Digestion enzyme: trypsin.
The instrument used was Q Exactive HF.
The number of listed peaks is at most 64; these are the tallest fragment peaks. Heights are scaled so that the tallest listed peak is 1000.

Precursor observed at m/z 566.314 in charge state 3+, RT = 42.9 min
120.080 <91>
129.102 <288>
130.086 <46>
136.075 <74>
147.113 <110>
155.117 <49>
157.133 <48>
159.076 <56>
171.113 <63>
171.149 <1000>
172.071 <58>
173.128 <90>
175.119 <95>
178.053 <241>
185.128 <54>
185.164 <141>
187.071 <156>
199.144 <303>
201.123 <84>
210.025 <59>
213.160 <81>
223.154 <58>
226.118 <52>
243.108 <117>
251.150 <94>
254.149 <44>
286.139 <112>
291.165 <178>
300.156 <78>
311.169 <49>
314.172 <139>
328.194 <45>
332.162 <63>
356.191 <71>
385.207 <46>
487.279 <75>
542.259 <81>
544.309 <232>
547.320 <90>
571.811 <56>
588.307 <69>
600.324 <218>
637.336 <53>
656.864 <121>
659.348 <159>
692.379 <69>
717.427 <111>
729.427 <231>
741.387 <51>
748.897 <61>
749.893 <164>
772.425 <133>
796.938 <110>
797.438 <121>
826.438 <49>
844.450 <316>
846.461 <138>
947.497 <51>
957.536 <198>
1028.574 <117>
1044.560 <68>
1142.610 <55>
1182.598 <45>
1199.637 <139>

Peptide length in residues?
A total of 18 residues.

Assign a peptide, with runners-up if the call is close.
VVDALGNAIDGKGPVGSK
Est. probability: 99%

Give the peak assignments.
y1 at 147.113; y3 at 291.165; y5 at 487.279; y6 at 544.309; y8 at 729.427; y9 at 844.450; y10 at 957.536; y11 at 1028.574; y12 at 1142.610; y12++ at 571.811; y13 at 1199.637; y13++ at 600.324; y14++ at 656.864; y15++ at 692.379; y16++ at 749.893; b2 at 199.144; b3 at 314.172; b4 at 385.207; y1-H2O at 129.102; y1-NH3 at 130.086; y7-NH3++ at 328.194; y9-H2O at 826.438; y13-NH3 at 1182.598; y16-NH3++ at 741.387; a2 at 171.149; internal-AL-CO at 157.133; internal-DA-CO at 159.076; internal-LG at 171.113; internal-GN at 172.071; internal-AL at 185.128; internal-DA at 187.071; internal-GNA at 243.108; internal-GPV at 254.149; internal-VDA at 286.139; internal-DAL at 300.156; internal-GPVG at 311.169; internal-ALGN at 356.191

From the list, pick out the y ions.
y1, y3, y5, y6, y8, y9, y10, y11, y12, y13, y14, y15 and y16.

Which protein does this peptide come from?
ATP synthase F(1) complex subunit alpha, mitochondrial (Atp5f1a, P15999), residues 150 to 167; number of other genes with the same peptide: 1.

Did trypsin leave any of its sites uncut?
The missed-cleavage count is 1, with no cut after K12.